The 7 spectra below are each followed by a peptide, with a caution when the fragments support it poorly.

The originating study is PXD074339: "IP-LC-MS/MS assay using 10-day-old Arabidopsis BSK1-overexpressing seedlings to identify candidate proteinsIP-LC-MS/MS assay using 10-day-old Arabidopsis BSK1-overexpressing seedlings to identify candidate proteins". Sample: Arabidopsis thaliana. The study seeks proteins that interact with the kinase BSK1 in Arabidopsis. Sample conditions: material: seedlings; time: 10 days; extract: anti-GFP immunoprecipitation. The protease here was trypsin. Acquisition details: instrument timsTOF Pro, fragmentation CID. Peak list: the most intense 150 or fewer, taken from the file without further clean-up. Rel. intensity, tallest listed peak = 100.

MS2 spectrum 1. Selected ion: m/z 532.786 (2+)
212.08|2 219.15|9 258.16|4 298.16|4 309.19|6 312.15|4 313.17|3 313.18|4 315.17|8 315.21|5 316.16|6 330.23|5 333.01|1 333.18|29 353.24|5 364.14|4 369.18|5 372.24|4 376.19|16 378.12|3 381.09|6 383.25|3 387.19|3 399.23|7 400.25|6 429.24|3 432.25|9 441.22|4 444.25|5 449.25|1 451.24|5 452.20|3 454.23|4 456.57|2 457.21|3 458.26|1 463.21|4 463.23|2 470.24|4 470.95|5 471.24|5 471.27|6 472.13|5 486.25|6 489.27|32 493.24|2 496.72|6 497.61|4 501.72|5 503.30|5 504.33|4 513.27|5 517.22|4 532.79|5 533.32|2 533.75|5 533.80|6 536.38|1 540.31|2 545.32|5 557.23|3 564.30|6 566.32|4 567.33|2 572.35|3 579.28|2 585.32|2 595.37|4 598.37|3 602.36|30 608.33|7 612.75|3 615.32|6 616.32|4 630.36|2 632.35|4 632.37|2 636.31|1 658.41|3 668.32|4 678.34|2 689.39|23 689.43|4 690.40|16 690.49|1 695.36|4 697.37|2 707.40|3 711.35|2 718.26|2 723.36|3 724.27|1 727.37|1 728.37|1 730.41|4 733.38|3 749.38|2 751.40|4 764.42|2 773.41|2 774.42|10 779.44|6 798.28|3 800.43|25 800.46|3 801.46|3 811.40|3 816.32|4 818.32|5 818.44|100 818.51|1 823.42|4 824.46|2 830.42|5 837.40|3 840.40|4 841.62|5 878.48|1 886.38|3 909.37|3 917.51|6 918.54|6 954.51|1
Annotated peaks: 333.18 -> y2 +E(cam)K, 432.25 -> y3 +V, 489.27 -> y4 +G, 602.36 -> y5 +L, 689.39 -> y6 +S, 818.44 -> y7 +E, 917.51 -> y8 +V, 376.19 -> b3 +FVE, 315.17 -> y2-H2O, 316.16 -> y2-NH3, 471.27 -> y4-H2O, 800.43 -> y7-H2O, 615.32 -> b6-H2O, 219.15 -> a2, 387.19 -> int ESLG, 429.24 -> int VESL, 616.32 -> b6-H2O isotope
First choice: FVESLGVE(cam)K
Match confidence: 65%
Other candidates: FVESLGVEK(cam) [5%]
Positional isomers that this scan does not fully resolve.

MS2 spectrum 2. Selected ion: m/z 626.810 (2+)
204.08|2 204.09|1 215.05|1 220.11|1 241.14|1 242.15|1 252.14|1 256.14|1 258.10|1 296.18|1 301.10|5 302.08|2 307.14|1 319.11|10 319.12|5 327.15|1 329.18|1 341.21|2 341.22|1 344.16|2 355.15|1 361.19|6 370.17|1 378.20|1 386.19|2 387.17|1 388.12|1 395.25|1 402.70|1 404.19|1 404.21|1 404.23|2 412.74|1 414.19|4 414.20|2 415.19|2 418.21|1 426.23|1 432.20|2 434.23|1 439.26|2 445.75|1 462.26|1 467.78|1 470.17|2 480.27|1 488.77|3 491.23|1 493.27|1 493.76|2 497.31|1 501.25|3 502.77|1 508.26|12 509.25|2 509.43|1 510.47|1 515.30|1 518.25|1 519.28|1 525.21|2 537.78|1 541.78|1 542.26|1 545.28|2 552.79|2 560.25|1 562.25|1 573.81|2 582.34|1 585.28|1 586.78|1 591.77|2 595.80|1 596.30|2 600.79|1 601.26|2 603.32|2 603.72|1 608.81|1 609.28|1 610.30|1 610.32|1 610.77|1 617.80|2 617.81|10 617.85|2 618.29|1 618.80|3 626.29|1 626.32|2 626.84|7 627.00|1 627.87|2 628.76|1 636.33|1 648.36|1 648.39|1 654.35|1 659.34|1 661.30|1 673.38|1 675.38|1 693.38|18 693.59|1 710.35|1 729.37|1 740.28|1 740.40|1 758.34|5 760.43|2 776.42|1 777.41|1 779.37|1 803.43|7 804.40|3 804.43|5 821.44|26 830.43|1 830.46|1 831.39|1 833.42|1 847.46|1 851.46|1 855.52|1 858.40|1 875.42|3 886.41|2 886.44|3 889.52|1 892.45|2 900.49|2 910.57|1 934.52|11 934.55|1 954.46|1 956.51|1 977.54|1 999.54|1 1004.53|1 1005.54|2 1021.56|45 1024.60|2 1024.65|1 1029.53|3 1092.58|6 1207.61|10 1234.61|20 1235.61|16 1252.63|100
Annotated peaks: 361.19 -> y3 +GER, 508.26 -> y4 +F, 693.38 -> y5 +K(cam), 821.44 -> y6 +Q, 934.52 -> y7 +I, 1021.56 -> y8 +S, 1092.58 -> y9 +A, 319.11 -> b3 +C(cam)AS, 432.20 -> b4 +I, 560.25 -> b5 +Q, 892.45 -> b7 +K(cam)F, 344.16 -> y3-NH3, 491.23 -> y4-NH3, 803.43 -> y6-H2O, 804.40 -> y6-NH3, 402.70 -> y6-NH3 2+, 1004.53 -> y8-NH3, 502.77 -> y8-NH3 2+, 301.10 -> b3-H2O, 414.19 -> b4-H2O, 875.42 -> b7-NH3, 204.08 -> a2, 617.80 -> precursor-H2O 2+, 618.29 -> precursor-NH3 2+, 1252.63 -> precursor, 415.19 -> b4-H2O isotope, 804.43 -> y6-H2O isotope
First choice: C(cam)ASIQK(cam)FGER
Match confidence: 75%
Other candidates: none close

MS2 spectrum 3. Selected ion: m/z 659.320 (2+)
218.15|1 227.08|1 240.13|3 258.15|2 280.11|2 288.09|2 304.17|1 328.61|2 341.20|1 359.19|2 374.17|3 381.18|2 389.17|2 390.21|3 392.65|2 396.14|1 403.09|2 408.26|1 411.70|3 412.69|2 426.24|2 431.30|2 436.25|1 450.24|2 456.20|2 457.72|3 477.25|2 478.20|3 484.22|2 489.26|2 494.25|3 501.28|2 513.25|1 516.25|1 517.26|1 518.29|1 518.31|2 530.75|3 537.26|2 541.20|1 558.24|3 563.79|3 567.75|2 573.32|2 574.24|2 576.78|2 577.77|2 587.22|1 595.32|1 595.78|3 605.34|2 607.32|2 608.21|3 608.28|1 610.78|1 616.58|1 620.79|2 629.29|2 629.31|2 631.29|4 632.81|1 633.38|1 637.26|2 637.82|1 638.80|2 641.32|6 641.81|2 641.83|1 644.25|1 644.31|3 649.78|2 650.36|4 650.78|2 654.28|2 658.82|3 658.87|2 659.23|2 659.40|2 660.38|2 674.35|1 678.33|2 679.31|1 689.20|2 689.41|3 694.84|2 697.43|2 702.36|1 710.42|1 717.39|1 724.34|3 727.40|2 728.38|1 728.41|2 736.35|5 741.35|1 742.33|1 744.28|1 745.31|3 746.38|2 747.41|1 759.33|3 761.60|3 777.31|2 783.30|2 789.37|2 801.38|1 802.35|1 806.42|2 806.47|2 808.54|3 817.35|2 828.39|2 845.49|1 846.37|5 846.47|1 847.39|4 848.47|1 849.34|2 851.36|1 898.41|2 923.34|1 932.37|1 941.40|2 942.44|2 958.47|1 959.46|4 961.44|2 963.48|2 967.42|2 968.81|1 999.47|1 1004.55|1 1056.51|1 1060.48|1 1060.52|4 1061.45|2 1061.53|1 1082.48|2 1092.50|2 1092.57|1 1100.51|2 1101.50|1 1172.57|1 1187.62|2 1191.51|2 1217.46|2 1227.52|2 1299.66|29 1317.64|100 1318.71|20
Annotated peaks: 218.15 -> y2 +AK, 516.25 -> y4 +FE(na), 644.31 -> y5 +Q, 759.33 -> y6 +D, 846.37 -> y7 +S, 959.46 -> y8 +L, 530.75 -> y9 2+ +T, 258.15 -> b2 +EK, 359.19 -> b3 +T, 674.35 -> b6 +LSD, 1100.51 -> b9 +QFE(na), 240.13 -> b2-H2O, 1082.48 -> b9-H2O, 1317.64 -> precursor
First choice: EKTLSDQFEAK plus a sodium ion in place of a proton (+21.982 Da), site not determined
Match confidence: 40%
Other candidates: none close

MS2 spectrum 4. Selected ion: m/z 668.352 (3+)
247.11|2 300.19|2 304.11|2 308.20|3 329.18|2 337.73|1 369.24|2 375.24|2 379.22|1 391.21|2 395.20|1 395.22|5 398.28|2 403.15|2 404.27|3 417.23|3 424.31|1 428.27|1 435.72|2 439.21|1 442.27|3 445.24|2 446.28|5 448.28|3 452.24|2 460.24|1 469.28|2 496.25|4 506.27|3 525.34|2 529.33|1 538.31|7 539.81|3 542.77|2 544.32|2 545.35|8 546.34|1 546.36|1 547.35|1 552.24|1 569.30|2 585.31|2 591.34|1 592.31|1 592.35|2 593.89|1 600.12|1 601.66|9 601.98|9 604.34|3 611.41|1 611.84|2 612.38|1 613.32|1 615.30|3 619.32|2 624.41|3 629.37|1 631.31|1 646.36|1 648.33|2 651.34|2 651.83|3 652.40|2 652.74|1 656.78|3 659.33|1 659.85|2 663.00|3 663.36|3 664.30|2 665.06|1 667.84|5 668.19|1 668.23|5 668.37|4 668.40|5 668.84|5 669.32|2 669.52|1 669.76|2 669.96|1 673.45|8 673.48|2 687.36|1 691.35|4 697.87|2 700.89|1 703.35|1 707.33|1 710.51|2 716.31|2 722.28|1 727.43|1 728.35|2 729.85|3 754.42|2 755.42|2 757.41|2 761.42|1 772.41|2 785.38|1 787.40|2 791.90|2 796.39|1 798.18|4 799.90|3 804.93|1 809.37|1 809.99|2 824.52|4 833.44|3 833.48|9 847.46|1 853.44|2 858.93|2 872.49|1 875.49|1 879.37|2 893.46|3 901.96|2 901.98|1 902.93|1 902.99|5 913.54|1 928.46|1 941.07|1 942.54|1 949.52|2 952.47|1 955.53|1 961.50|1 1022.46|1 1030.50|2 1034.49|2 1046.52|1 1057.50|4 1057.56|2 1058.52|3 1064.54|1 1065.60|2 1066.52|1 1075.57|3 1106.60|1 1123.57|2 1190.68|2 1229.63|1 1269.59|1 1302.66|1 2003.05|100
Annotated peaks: 375.24 -> y3 +SLR, 446.28 -> y4 +A, 545.35 -> y5 +V, 673.45 -> y6 +K, 833.48 -> y7 +C(cam), 417.23 -> y7 2+, 1075.57 -> y9 +EL, 538.31 -> y9 2+, 697.87 -> y12 2+ +FGD, 804.93 -> y14 2+ +TL, 901.96 -> y15 2+ +H(cam), 395.20 -> b3 +SLH(cam), 496.25 -> b4 +T, 928.46 -> b8, 1057.50 -> b9 +E, 729.85 -> b12 2+ +LC(cam)K, 1229.63 -> y11-H2O, 893.46 -> y15-NH3 2+, 949.52 -> y16-H2O 2+, 2003.05 -> precursor
First choice: SLH(cam)TLFGDELC(cam)KVASLR
Match confidence: 25%
Other candidates: (cam)-SLHTLFGDELC(cam)KVASLR [15%]
Positional isomers that this scan does not fully resolve.

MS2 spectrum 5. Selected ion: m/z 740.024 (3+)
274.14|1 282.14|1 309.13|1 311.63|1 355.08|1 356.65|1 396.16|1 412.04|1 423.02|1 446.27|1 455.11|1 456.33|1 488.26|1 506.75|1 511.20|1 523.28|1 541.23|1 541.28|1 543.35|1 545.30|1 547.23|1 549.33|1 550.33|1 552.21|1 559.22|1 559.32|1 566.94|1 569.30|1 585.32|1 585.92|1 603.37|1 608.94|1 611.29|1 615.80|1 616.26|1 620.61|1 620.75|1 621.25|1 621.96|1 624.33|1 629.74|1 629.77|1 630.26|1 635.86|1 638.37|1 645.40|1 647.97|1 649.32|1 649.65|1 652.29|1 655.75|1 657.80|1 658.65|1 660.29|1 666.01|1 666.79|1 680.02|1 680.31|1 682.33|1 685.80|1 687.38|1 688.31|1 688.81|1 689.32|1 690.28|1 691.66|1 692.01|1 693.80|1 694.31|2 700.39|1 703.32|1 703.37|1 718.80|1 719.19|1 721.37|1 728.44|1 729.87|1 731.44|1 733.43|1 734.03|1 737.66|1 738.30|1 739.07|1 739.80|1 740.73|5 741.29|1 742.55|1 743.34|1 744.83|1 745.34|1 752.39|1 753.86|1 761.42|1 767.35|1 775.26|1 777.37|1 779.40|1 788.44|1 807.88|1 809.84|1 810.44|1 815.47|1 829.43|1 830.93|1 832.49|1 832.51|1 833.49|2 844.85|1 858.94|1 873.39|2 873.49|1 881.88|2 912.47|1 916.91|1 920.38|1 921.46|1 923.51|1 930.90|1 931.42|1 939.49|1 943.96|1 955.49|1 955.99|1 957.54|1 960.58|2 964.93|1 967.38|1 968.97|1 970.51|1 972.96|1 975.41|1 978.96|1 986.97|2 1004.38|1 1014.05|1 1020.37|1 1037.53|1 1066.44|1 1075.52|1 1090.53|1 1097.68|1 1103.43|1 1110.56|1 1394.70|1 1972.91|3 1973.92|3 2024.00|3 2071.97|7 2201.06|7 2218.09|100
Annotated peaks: 543.35 -> y5, 731.44 -> y7 +ST, 832.49 -> y8 +T, 960.58 -> y9 +K, 549.33 -> y10 2+ +H, 955.49 -> y17 2+, 2024.00 -> y18 +N, 309.13 -> b2 +H(cam)N, 396.16 -> b3 +S, 660.29 -> b5 +YT, 693.80 -> b11 2+, 881.88 -> b15 2+, 1972.91 -> b17 +PI, 986.97 -> b17 2+, 2071.97 -> b18 +V, 1103.43 -> b9-H2O, 620.75 -> b10-H2O 2+, 621.25 -> b10-NH3 2+, 734.03 -> precursor-H2O 3+, 2218.09 -> precursor, 694.31 -> b11 2+ isotope, 955.99 -> y17 2+ isotope, 1973.92 -> b17 isotope
First choice: H(cam)NSYTC(cam)EATHKTSTSPIVK
Match confidence: 20%
Other candidates: (cam)-HNSYTC(cam)EATHKTSTSPIVK [15%]
Positional isomers that this scan does not fully resolve.

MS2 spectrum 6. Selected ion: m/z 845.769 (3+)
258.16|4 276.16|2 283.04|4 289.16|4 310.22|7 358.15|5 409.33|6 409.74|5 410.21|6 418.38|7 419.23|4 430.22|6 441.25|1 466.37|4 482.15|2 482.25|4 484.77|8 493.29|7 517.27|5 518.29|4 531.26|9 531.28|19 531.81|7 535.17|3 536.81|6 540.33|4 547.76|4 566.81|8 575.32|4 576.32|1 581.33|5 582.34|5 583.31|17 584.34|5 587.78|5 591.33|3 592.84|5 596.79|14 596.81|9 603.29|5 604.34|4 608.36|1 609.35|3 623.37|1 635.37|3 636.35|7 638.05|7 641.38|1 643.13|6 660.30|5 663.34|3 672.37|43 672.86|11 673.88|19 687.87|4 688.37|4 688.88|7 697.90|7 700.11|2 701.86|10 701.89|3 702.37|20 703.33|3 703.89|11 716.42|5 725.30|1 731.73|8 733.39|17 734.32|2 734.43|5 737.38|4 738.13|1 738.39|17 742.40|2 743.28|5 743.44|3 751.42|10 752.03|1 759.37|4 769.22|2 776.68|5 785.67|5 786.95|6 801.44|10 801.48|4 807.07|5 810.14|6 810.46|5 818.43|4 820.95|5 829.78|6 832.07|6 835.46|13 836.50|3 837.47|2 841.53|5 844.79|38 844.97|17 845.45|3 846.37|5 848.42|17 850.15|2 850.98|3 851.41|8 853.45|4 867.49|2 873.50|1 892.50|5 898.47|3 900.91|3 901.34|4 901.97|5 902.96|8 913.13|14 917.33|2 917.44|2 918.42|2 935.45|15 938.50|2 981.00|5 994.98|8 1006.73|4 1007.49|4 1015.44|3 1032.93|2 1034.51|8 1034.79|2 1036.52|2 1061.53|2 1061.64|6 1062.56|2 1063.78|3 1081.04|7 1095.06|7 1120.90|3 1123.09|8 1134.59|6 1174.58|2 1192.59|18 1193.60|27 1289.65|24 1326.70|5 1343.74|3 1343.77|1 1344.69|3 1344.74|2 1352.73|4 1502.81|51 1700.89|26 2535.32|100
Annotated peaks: 276.16 -> y2 +EK, 575.32 -> y5 +EAV, 733.39 -> y7 +SA, 848.42 -> y8 +D, 935.45 -> y9 +S, 1034.51 -> y10 +V, 1343.74 -> y13 +PLV, 672.37 -> y13 2+, 1700.89 -> y16 +PEM, 493.29 -> b4, 835.46 -> b7 +ENV, 1061.53 -> b9 +PE, 531.28 -> b9 2+, 1192.59 -> b10 +M, 596.79 -> b10 2+, 1289.65 -> b11 +P, 701.86 -> b12 2+ +L, 901.97 -> b16 2+, 981.00 -> b18 2+ +SA, 1081.04 -> b20 2+ +EA, 917.44 -> y9-H2O, 918.42 -> y9-NH3, 1326.70 -> y13-NH3, 818.43 -> b7-NH3, 1174.58 -> b10-H2O, 587.78 -> b10-H2O 2+, 742.40 -> b13-H2O 2+, 1036.52 -> b19-H2O 2+, 310.22 -> int PLV, 576.32 -> y5 isotope, 672.86 -> y13 2+ isotope, 1344.74 -> y13 isotope
First choice: GH(cam)KIENVPEMPLVVSDSAEAVEK
Match confidence: 30%
Other candidates: GHK(cam)IENVPEMPLVVSDSAEAVEK [25%]; (cam)-GHKIENVPEMPLVVSDSAEAVEK [15%]
Positional isomers that this scan does not fully resolve.

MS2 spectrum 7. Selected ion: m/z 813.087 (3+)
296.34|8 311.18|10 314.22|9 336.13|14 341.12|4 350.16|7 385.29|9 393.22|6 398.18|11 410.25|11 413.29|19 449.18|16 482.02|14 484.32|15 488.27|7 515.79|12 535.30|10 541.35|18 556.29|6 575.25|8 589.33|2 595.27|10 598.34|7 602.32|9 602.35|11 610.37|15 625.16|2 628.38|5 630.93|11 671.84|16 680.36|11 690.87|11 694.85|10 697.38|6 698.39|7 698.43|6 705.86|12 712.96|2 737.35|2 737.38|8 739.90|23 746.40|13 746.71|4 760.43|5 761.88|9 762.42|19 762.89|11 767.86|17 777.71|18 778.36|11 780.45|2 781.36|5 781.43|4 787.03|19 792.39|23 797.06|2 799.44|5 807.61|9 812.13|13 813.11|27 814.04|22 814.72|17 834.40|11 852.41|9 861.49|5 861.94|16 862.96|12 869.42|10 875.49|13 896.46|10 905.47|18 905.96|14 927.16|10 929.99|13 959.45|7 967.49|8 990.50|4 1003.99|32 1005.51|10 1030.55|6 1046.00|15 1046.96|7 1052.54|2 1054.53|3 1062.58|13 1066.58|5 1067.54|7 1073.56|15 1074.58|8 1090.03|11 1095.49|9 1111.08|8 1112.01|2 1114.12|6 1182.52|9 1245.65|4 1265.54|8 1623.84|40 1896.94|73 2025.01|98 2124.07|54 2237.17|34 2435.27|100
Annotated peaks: 760.43 -> y6, 861.49 -> y7 +T, 1245.65 -> y11, 680.36 -> y12 2+ +N, 761.88 -> y13 2+ +Y, 861.94 -> y15 2+ +TV, 905.47 -> y16 2+ +S, 1896.94 -> y17 +S, 2025.01 -> y18 +Q, 2124.07 -> y19 +V, 2237.17 -> y20 +I, 541.35 -> b5, 628.38 -> b6 +S, 671.84 -> y12-NH3 2+, 896.46 -> y16-H2O 2+, 1003.99 -> y18-H2O 2+, 610.37 -> b6-H2O, 698.39 -> b7-NH3, 799.44 -> b8-NH3
First choice: VTIVQSSTVYNDTPATIDK(cam)AEK
Match confidence: 20%
Other candidates: VTIVQSSTVYNDTPATID(cam)KAEK [5%]; VTIVQSSTVYNDTPATIDKAE(cam)K [5%]
Positional isomers that this scan does not fully resolve.